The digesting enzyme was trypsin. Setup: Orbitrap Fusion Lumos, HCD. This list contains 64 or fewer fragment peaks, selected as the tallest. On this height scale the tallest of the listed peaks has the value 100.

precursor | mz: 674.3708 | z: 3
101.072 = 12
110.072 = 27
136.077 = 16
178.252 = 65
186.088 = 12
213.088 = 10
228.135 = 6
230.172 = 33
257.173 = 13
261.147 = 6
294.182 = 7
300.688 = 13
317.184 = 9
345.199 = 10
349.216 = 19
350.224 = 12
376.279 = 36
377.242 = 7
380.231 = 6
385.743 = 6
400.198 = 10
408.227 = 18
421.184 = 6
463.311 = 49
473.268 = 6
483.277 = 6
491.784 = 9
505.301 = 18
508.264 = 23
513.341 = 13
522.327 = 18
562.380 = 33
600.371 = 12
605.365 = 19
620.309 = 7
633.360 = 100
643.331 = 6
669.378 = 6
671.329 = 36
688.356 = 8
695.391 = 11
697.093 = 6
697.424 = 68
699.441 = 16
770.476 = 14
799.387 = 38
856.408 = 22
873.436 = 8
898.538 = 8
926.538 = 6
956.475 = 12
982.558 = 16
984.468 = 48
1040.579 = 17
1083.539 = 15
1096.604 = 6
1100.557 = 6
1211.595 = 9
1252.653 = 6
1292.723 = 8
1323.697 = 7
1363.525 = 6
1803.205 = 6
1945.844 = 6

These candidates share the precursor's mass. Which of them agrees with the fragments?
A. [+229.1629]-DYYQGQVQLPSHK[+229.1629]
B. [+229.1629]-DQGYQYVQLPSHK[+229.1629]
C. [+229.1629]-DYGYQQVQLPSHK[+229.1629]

Best fit: A
Match counts for b and y ions: 15 for A, 11 for B and 13 for C.

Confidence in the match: high, 99%
Peak identities:
Imm-Q 101.072
Imm-H 110.072
Imm-Y 136.077
tag ion 230.172
y2++ 257.173
y3++ 300.688
b1 345.199
y4++ 349.216
y1 376.279
b2 508.264
y2 513.341
y3 600.371
a3 643.331
b3 671.329
y4 697.424
b4 799.387
b5 856.408
a6 956.475
b6 984.468
b7 1083.539
b8 1211.595